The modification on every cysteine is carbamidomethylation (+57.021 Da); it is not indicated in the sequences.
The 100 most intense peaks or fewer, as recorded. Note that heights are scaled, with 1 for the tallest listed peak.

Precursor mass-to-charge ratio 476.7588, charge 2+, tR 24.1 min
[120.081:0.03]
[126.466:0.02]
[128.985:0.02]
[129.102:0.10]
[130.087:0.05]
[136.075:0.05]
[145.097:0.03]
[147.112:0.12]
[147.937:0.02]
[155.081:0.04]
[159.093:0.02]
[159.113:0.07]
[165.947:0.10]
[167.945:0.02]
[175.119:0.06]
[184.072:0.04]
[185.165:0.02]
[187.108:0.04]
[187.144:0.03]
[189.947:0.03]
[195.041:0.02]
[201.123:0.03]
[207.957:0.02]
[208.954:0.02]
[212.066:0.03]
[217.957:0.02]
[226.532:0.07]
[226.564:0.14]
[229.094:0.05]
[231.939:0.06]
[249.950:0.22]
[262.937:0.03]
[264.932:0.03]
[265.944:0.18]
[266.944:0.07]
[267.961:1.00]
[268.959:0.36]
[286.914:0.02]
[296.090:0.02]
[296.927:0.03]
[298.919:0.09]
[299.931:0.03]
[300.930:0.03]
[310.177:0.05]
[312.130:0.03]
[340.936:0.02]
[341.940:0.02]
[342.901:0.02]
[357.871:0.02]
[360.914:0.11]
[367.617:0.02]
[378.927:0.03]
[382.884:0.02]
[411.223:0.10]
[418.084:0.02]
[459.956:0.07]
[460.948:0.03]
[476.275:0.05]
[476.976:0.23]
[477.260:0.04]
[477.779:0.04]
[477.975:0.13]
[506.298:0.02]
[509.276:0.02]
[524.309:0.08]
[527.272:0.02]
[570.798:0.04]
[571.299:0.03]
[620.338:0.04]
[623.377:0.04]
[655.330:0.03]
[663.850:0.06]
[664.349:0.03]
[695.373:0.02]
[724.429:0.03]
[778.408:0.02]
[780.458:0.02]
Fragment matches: 129.102: y1-H2O+; 130.087: y1-NH3+; 136.075: immonium Y; 147.112: y1+; 212.066: b2-NH3+; 229.094: b2+; 310.177: y2+; 312.130: b3-H2O+; 411.223: y3+; 506.298: y4-H2O+; 524.309: y4+; 623.377: y5+; 724.429: y6+
Interpretation: NNTVLTYK 90%
Modifications: none; Bond coverage: 6 of 7; Neutral mass: 951.503 Da; Residues whose order the peaks leave open: none

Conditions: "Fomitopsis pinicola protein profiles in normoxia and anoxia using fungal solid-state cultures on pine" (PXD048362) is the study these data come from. The sample derives from Fomitopsis pinicola. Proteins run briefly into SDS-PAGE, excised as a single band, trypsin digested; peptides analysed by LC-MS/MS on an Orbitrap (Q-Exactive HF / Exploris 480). Protein digestion was performed with trypsin. Acquisition was done on Orbitrap Exploris 480.